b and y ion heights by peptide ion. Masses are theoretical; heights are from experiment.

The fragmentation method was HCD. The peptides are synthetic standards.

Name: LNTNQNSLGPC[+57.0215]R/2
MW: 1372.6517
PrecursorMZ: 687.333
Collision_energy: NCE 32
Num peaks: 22
175.119 12 y1+
228.134 34 b2+
329.182 9 b3+
335.150 3 y2+
432.202 31 y3+
443.225 5 b4+
466.224 2 y8++
489.224 100 y4+
523.246 2 y9++
571.283 3 b5+
573.770 2 y10++
602.308 28 y5+
630.791 1 y11++
685.326 1 b6+
689.340 37 y6+
772.358 1 b7+
803.383 45 y7+
885.442 1 b8+
931.441 25 y8+
1045.484 25 y9+
1146.532 26 y10+
1260.575 3 y11+

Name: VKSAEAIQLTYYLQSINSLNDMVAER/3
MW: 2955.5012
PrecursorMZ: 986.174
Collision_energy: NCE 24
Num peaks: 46
175.119 20 y1+
188.103 1 y3++
228.171 9 b2+
304.162 17 y2+
315.203 2 b3+
375.199 75 y3+
386.240 2 b4+
414.235 1 b8++
474.267 23 y4+
515.282 8 b5+
521.301 3 b10++
574.772 5 y10++
586.320 12 b6+
602.832 5 b11++
605.308 20 y5+
631.314 4 y11++
674.830 2 y12++
684.364 17 b12++
699.404 33 b7+
720.334 20 y6+
738.859 7 y13++
740.906 6 b13++
795.401 4 y14++
804.935 8 b14++
827.462 17 b8+
834.377 56 y7+
848.451 14 b15++
876.933 2 y15++
940.546 20 b9+
947.461 29 y8+
958.465 4 y16++
962.015 3 b17++
1005.531 7 b18++
1034.494 50 y9+
1041.594 13 b10+
1148.536 100 y10+
1176.608 3 b21++
1204.657 16 b11+
1261.620 23 y11+
1348.653 40 y12+
1367.721 16 b12+
1476.711 15 y13+
1480.805 13 b13+
1589.795 4 y14+
1608.863 6 b14+
1695.895 2 b15+

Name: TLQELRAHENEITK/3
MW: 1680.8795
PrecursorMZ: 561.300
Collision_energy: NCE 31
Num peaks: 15
147.113 11 y1+
215.139 15 b2+
248.160 13 y2+
343.198 1 b3+
361.245 3 y3+
549.289 1 y9++
596.807 4 b10++
604.330 4 y5+
605.831 11 y10++
661.328 18 b11++
670.352 32 y11++
717.870 4 b12++
733.373 5 y6+
734.381 100 y12++
790.923 9 y13++

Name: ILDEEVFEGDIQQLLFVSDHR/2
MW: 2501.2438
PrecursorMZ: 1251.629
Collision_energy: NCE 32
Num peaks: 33
175.119 20 y1+
227.175 7 b2+
312.178 100 y2+
342.202 16 b3+
427.205 4 y3+
471.245 13 b4+
514.237 50 y4+
600.288 29 b5+
613.305 35 y5+
699.356 22 b6+
760.374 56 y6+
846.424 8 b7+
873.458 37 y7+
902.455 6 y15++
975.467 11 b8+
986.542 23 y8+
1016.510 4 y17++
1032.488 3 b9+
1081.032 5 y18++
1114.600 23 y9+
1138.545 6 y19++
1147.515 14 b10+
1195.087 3 y20++
1242.659 40 y10+
1260.599 5 b11+
1355.743 22 y11+
1470.770 10 y12+
1516.717 3 b13+
1527.791 47 y13+
1629.801 4 b14+
1656.834 25 y14+
1803.902 40 y15+
1902.971 11 y16+

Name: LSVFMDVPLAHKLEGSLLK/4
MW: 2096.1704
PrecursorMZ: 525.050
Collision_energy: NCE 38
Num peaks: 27
147.113 34 y1+
187.144 1 y3++
201.123 26 b2+
260.197 23 y2+
300.192 9 b3+
373.281 3 y3+
435.934 18 y12+++
444.282 3 y8++
447.260 7 b4+
460.313 2 y4+
512.811 22 y9++
517.334 16 y5+
548.330 33 y10++
604.872 21 y11++
646.377 15 y6+
653.398 100 y12++
693.328 7 b6+
702.932 17 y13++
759.461 28 y7+
760.446 25 y14++
825.966 10 y15++
887.556 26 y8+
899.500 5 y16++
1024.615 16 y9+
1095.652 13 y10+
1208.736 3 y11+
1305.789 10 y12+

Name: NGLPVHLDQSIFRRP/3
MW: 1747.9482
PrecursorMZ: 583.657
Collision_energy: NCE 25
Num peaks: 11
116.071 3 y1+
172.072 11 b2+
285.156 20 b3+
452.262 3 y7++
566.317 1 y9++
634.847 4 y10++
684.381 4 y11++
732.907 100 y12++
789.449 1 y13++
817.960 4 y14++
1018.543 1 y8+

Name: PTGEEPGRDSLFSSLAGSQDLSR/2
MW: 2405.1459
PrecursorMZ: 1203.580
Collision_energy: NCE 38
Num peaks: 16
175.119 78 y1+
256.129 23 b3+
262.151 19 y2+
375.235 100 y3+
385.172 18 b4+
514.214 19 b5+
705.353 22 y6+
833.411 27 y8+
939.417 34 b9+
946.977 98 y18++
1011.498 27 y19++
1120.559 29 y11+
1139.533 18 b11+
1267.628 34 y12+
1467.744 41 y14+
1582.771 17 y15+

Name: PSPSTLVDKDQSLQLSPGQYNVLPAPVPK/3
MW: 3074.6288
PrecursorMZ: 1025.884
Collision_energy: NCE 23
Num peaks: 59
147.113 1 y1+
185.092 12 b2+
244.166 39 y2+
282.145 1 b3+
369.177 6 b4+
440.287 14 y4+
470.225 5 b5+
511.324 3 y5+
583.309 13 b6+
584.796 1 b11++
608.377 57 y6+
628.312 2 b12++
682.377 31 b7+
684.854 3 b13++
690.388 100 y13++
721.461 25 y7+
733.904 29 y14++
748.883 22 b14++
790.446 3 y15++
797.404 13 b8+
805.425 22 b15++
820.529 8 y8+
848.941 42 b16++
854.475 4 y16++
897.468 4 b17++
925.499 3 b9+
925.978 2 b18++
934.572 16 y9+
990.008 6 b19++
1018.562 1 y19++
1040.526 4 b10+
1071.539 5 b20++
1097.635 19 y10+
1128.561 3 b21++
1140.123 5 y21++
1168.584 5 b11+
1178.095 7 b22++
1197.637 4 y22++
1225.694 4 y11+
1234.637 11 b23++
1247.171 4 y23++
1255.616 3 b12+
1282.715 9 y12+
1283.163 1 b24++
1303.713 3 y24++
1318.682 2 b25++
1354.237 3 y25++
1368.701 11 b13+
1379.768 100 y13+
1397.753 2 y26++
1416.743 5 b27++
1446.279 9 y27++
1466.800 32 y14+
1489.795 1 y28++
1496.759 7 b14+
1579.884 9 y15+
1609.843 10 b15+
1696.875 19 b16+
1707.943 2 y16+

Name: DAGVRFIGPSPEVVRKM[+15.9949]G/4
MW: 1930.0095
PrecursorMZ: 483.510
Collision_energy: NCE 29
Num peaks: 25
187.071 30 b2+
223.075 3 y2+
244.093 6 b3+
353.207 8 y6++
372.534 14 y10+++
408.722 2 b8++
417.729 2 y7++
457.248 13 b9++
466.255 60 y8++
499.262 4 b5+
500.764 5 b10++
507.271 5 y4+
509.771 15 y9++
530.292 9 y14+++
558.298 15 y10++
563.315 10 y15+++
582.322 100 y16+++
586.808 27 y11++
606.001 8 y17+++
606.339 18 y5+
646.331 11 b6+
705.408 9 y6+
816.436 5 b8+
834.450 7 y7+
931.503 15 y8+

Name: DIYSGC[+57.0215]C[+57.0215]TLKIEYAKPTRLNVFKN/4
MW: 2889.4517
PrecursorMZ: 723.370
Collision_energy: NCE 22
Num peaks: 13
133.061 8 y1+
229.118 19 b2+
392.182 8 b3+
479.214 3 b4+
544.814 2 y9++
725.912 2 y12++
732.405 3 y18+++
785.749 2 y19+++
790.433 3 y13++
804.756 18 y20+++
833.766 53 y21+++
888.121 100 y22+++
920.140 6 b23+++

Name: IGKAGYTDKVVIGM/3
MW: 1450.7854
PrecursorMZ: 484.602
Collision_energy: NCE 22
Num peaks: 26
150.058 59 y1+
171.113 3 b2+
207.080 72 y2+
295.668 2 b6++
299.208 2 b3+
320.164 11 y3+
346.192 3 b7++
370.245 2 b4+
419.232 2 y4+
427.266 2 b5+
431.739 4 y8++
467.753 3 b9++
517.287 12 b10++
566.822 61 b11++
590.330 8 b6+
623.364 100 b12++
641.347 4 y12++
646.396 2 y6+
651.874 67 b13++
669.858 47 y13++
761.423 6 y7+
806.404 2 b8+
862.470 3 y8+
934.499 2 b9+
1033.568 2 b10+
1132.636 4 b11+

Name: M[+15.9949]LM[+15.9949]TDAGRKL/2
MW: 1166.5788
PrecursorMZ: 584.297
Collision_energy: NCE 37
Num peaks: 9
260.197 14 y2+
261.127 32 b2+
408.162 14 b3+
473.319 21 y4+
510.779 15 y9++
544.357 100 y5+
659.383 58 y6+
760.431 93 y7+
907.467 52 y8+

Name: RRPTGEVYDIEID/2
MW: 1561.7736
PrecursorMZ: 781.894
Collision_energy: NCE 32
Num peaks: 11
134.045 3 y1+
247.129 4 y2+
313.210 3 b2+
349.191 2 b6++
480.257 3 b8++
537.770 100 b9++
594.312 9 b10++
658.833 64 b11++
715.375 15 b12++
1074.533 2 b9+
1316.659 2 b11+